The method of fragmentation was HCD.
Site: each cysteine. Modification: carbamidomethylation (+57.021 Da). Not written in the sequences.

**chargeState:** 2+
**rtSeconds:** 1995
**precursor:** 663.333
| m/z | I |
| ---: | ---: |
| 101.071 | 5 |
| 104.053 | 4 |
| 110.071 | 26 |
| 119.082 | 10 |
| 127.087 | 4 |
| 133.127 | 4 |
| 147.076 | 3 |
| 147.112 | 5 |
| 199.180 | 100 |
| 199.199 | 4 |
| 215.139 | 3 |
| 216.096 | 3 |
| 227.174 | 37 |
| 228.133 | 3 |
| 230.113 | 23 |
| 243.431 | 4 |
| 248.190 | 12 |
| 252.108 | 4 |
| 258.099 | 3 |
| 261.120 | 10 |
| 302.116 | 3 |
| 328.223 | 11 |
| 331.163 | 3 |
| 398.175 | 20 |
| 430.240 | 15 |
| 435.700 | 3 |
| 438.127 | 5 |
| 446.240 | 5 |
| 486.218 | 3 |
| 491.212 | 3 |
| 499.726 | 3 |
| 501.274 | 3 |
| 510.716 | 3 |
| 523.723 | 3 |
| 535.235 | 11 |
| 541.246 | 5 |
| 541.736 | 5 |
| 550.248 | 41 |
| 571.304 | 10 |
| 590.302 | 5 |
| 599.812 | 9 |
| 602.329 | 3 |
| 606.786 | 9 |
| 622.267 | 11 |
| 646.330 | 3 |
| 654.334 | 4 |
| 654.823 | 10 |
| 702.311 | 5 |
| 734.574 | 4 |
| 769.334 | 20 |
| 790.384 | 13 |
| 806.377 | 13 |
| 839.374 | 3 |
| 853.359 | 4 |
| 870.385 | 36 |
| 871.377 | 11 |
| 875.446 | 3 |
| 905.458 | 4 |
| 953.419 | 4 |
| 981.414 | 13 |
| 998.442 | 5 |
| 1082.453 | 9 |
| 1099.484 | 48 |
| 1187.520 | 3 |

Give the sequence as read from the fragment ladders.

The 2+ precursor at m/z 663.333 corresponds to a neutral mass of 1324.651 Da.

The y series is read from the C-terminus and starts from water plus a proton (19.018):
y1 147.076: +128.058 = Q
y2 261.120: +114.044 = N
y3 398.175: +137.055 = H
y4 535.235: +137.060 = H
y5 622.267: +87.032 = S
y6 769.334: +147.067 = F
y7 870.385: +101.051 = T
y8 998.442: +128.057 = Q
y9 1099.484: +101.042 = T
From: last y ion; to: whole peptide (MH+); difference: 226.17 = maybe L/I + L/I

b ladder as read from the N-terminus, with a proton (1.007) as the base:
b2 227.174: +226.167 = maybe L/I + L/I
b3 328.223: +101.049 = T

That gives [226.167]TQTFSHHNQ; these steps do not settle the rest.

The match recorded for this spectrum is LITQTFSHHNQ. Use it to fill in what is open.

- LI: calculated 226.168, observed 226.167
Whole peptide: calculated 1324.652 Da, measured 1324.651.

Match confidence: secure
Identified fragments: 199.180 is a2, 1099.484 is y9, 550.248 is y9 2+, 227.174 is b2, 870.385 is y7, 110.071 is imm H, 230.113 is int(TQ), 769.334 is y6, 398.175 is y3, 981.414 is y8-NH3, 328.223 is b3, 622.267 is y5, 535.235 is y4, 261.120 is y2, 654.823 is precursor-NH3 2+, 606.786 is y10 2+, 1082.453 is y9-NH3, 541.736 is y9-NH3 2+, 101.071 is imm Q, 541.246 is y9-H2O 2+, 998.442 is y8, 590.302 is b10 2+, 853.359 is y7-NH3, 654.334 is precursor-H2O 2+, 252.108 is int(HN), 215.139 is int(IT), 491.212 is y8-NH3 2+, 147.076 is y1, 435.700 is y7 2+, 499.726 is y8 2+, 331.163 is int(TQT)